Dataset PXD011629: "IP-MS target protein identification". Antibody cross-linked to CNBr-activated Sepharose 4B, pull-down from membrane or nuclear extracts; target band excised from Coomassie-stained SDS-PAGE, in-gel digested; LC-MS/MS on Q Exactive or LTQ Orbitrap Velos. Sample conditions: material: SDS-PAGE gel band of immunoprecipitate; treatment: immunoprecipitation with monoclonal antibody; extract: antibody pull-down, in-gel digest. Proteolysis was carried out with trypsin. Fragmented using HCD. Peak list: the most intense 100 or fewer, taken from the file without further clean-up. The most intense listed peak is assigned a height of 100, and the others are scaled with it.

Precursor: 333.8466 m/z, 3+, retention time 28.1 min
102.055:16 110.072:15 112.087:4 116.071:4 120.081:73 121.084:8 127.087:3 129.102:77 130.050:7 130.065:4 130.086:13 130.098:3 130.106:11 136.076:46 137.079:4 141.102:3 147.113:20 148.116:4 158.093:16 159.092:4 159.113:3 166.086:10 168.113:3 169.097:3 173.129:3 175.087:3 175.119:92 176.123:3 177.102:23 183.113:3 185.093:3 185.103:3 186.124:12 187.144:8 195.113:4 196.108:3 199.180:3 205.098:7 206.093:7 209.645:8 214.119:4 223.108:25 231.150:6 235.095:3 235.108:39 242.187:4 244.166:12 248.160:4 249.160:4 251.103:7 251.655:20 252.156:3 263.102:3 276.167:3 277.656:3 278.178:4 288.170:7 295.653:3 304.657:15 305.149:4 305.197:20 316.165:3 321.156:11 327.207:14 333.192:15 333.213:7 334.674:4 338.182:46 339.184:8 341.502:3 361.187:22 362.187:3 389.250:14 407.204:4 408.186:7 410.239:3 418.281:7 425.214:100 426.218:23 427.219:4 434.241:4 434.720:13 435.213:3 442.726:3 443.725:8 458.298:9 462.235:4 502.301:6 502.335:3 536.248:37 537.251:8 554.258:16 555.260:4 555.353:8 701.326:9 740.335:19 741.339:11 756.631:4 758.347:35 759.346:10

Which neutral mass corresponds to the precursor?
Neutral mass: 998.518 Da; formula: (m/z − 1.00728) × 3.

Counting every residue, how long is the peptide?
Its length is 8 residues.

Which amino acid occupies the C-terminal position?
Residue: arginine (R).

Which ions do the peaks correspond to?
ion	m/z
y1 +R	175.119
y2 +Y	338.182
y3 +S	425.214
y4 +E	554.258
y5 +F	701.326
y6 +G	758.347
y7++ +K	443.725
b2 +LK	242.187
y1-NH3	158.093
y2-NH3	321.156
y3-H2O	407.204
y3-NH3	408.186
y4-H2O	536.248
y6-H2O	740.335
y7-H2O++	434.720
y7-NH3++	435.213
b3-H2O++	141.102
int GF-CO	177.102
int KG	186.124
int GF	205.098
int SY-CO	223.108
int SY	251.103
int KGF	333.192
int KGFE	462.235
E immonium	102.055
R-NH3 immonium	112.087
F immonium	120.081
Y immonium	136.076
F immonium M+1	121.084
Y immonium M+1	137.079
y1 M+1	176.123
y2 M+1	339.184
y3 M+1	426.218
y3 M+2	427.219
y4-H2O M+1	537.251
y4 M+1	555.260
y6-H2O M+1	741.339
y6 M+1	759.346

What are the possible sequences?
LKGFESYR
Reliability: 0.99

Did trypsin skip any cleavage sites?
1, located after K2.

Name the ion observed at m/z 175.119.
The ion y1 accounts for m/z 175.119: the last residue (R), charge 1+.

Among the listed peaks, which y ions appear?
y1, y2, y3, y4, y5, y6 and y7.

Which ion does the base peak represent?
The peak at m/z 425.214 is assigned to y3, which represents the last 3 residues (SYR), charge 1+.